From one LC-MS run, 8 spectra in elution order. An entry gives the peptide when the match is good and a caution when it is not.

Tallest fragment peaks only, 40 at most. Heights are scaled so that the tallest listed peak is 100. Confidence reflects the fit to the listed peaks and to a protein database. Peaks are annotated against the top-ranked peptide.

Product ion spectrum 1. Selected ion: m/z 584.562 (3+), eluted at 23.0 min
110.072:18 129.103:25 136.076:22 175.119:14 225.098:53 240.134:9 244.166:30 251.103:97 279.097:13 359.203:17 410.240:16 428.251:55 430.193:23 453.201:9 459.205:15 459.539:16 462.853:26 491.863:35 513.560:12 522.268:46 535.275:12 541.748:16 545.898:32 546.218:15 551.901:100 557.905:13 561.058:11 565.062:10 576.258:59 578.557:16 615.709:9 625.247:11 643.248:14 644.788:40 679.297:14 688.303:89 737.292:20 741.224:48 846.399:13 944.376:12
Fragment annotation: 175.119 y1 +R, 359.203 y3 +PS, 522.268 y4 +Y, 541.748 y9++, 625.247 y10++ +S[Phospho], 462.853 y11+++ +H, 737.292 y12++ +S, 491.863 y12+++, 546.218 y13+++ +Y, 279.097 b2 +DY, 615.709 b10++, 576.258 y10-H3PO4++, 644.788 y11-H3PO4++, 688.303 y12-H3PO4++, 251.103 a2, 551.901 precursor-H3PO4+++, 578.557 precursor-H2O+++, 225.098 int. SH, 110.072 immonium H, 136.076 immonium Y
Putative IDs:
  DYSHS[Phospho]SSRDDYPSR [0.95]

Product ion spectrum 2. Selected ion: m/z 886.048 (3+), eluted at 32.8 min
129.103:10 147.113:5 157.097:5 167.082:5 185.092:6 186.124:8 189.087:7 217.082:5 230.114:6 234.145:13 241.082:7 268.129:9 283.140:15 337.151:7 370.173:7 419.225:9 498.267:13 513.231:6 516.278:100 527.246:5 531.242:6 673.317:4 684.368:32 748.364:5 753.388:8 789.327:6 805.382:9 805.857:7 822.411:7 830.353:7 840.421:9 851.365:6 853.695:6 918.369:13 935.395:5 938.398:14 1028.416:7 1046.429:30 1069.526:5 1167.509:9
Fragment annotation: 147.113 y1 +K, 234.145 y2 +S, 419.225 y4 +GQ, 516.278 y5 +P, 684.368 y7 +PA, 851.365 y8 +S[Phospho], 938.398 y9 +S, 1167.509 y11 +TQ, 805.857 y16++, 217.082 b2 +TD, 531.242 b5 +GKE, 789.327 b7 +EE, 918.369 b8 +E, 1046.429 b9 +Q, 129.103 y1-H2O, 498.267 y5-H2O, 753.388 y8-H3PO4, 840.421 y9-H3PO4, 1069.526 y11-H3PO4, 513.231 b5-H2O, 1028.416 b9-H2O, 189.087 a2, 157.097 int. PS-CO, 167.082 int. PS-H2O, 185.092 int. PS, 186.124 int. GK, 230.114 int. TQ, 283.140 int. PGQ, 370.173 int. PGQS
Putative IDs:
  TDGKEEEEQPSTSATQSS[Phospho]PAPGQSK [0.98]

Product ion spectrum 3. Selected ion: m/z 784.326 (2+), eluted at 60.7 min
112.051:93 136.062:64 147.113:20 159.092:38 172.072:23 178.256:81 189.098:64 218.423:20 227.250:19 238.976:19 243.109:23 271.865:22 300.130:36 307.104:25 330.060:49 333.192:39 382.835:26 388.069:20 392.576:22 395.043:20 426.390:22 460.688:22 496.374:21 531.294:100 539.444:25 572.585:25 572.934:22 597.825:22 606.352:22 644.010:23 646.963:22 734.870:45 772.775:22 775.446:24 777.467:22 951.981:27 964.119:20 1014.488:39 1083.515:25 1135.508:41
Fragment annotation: 147.113 y1 +K, 333.192 y2 +W, 531.294 y4 +PT, 1014.488 y8, 172.072 b3 +GGG, 300.130 b4 +Q, 1083.515 y9-H3PO4, 243.109 int. GGQ, 159.092 immonium W
Putative IDs:
  GGGQSS[Phospho]PQEEPTWK [0.90]
  GGGQS[Phospho]SPQEEPTWK [0.10]

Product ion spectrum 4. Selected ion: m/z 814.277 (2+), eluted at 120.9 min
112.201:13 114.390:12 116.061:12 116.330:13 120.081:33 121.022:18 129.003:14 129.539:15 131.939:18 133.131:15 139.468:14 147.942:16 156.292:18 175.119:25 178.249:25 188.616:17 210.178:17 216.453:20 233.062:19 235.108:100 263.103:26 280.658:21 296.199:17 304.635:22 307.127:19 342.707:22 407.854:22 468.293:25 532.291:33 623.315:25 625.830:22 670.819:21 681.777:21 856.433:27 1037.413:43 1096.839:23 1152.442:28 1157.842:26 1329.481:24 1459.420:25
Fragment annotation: 175.119 y1 +R, 623.315 y5, 263.103 b2 +DF, 1037.413 y9-H3PO4, 1152.442 y10-H3PO4, 235.108 a2, 120.081 immonium F
Putative IDs:
  DFDDDS[Phospho]DDEATFR [0.90]

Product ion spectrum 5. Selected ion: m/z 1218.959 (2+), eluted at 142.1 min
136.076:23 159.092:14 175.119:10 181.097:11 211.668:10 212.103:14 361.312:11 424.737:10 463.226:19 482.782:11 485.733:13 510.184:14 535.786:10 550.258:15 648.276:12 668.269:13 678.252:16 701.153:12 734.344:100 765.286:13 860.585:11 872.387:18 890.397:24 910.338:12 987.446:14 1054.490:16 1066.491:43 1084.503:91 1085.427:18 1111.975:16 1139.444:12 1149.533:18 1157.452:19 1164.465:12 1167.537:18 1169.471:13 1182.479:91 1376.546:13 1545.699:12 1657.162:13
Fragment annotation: 175.119 y1 +R, 463.226 y4 +SNS, 550.258 y5 +S, 734.344 y7 +PS, 1085.427 y10 +PSS[Phospho], 1182.479 y11 +P, 510.184 b5, 890.397 y9-H3PO4, 987.446 y10-H3PO4, 1084.503 y11-H3PO4, 1164.465 y11-H2O, 678.252 b6-H2O, 765.286 b7-H3PO4, 1157.452 b10-H3PO4, 136.076 immonium Y, 159.092 immonium W
Putative IDs:
  GSDYSWS[Phospho]YQTPPSS[Phospho]PSSSNSR [0.55]
  GSDYSWSYQT[Phospho]PPSS[Phospho]PSSSNSR [0.15]
  GSDYS[Phospho]WSYQTPPSS[Phospho]PSSSNSR [0.05]
  GSDYSWS[Phospho]YQTPPS[Phospho]SPSSSNSR [0.05]

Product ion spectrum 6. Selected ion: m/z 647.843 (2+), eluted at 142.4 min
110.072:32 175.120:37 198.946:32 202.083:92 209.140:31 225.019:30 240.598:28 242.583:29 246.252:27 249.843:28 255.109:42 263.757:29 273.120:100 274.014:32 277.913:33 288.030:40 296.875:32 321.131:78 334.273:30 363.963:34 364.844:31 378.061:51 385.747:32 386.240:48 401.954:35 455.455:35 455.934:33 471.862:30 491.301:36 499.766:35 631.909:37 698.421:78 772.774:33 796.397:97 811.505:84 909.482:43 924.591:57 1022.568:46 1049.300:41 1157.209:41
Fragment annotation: 796.397 y7, 909.482 y8 +L, 1022.568 y9 +L, 202.083 b2 +NS, 273.120 b3 +A, 386.240 y4-H3PO4, 698.421 y7-H3PO4, 811.505 y8-H3PO4, 924.591 y9-H3PO4, 255.109 b3-H2O
Putative IDs:
  NSALLALQGS[Phospho]LK [0.90]

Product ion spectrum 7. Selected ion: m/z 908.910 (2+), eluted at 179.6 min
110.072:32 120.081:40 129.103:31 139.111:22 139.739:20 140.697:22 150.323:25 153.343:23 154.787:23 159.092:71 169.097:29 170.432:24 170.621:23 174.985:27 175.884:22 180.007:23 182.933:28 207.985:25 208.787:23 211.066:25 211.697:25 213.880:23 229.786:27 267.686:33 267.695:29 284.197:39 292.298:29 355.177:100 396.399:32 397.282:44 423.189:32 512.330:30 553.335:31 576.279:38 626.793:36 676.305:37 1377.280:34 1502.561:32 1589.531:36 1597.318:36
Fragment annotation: 676.305 y6, 169.097 b2 +AP, 355.177 b3 +W, 129.103 y1-H2O, 159.092 immonium W
Putative IDs:
  APWIPPNPTS[Phospho]PPAS[Phospho]PK [0.50]
  APWIPPNPT[Phospho]SPPAS[Phospho]PK [0.10]

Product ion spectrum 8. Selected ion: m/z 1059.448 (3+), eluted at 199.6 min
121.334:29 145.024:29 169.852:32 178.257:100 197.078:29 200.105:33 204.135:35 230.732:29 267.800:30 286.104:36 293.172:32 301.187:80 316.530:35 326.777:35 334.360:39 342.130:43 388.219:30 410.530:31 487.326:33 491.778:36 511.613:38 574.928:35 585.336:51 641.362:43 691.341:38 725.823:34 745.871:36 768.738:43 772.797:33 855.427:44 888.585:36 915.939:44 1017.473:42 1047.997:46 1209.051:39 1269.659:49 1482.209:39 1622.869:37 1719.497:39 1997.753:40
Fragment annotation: 204.135 y2 +GK, 301.187 y3 +P, 388.219 y4 +S, 641.362 y7 +PVG, 1269.659 y13, 855.427 y17++
Putative IDs:
  [Acetyl]-ASES[Phospho]DTEEFYDAPEDVHLGTGYPVGSPGK [0.35]
  [Acetyl]-AS[Phospho]ESDTEEFYDAPEDVHLGTGYPVGSPGK [0.10]
  [Acetyl]-ASESDT[Phospho]EEFYDAPEDVHLGTGYPVGSPGK [0.10]
  [Acetyl]-ASESDTEEFY[Phospho]DAPEDVHLGTGYPVGSPGK [0.05]

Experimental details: Biological source: Mus musculus. Sample details: material: cerebellar neural progenitor cells (primary culture); extract: phosphopeptides. The peptides come from proteins digested with trypsin. Instrument of acquisition: LTQ Orbitrap Elite.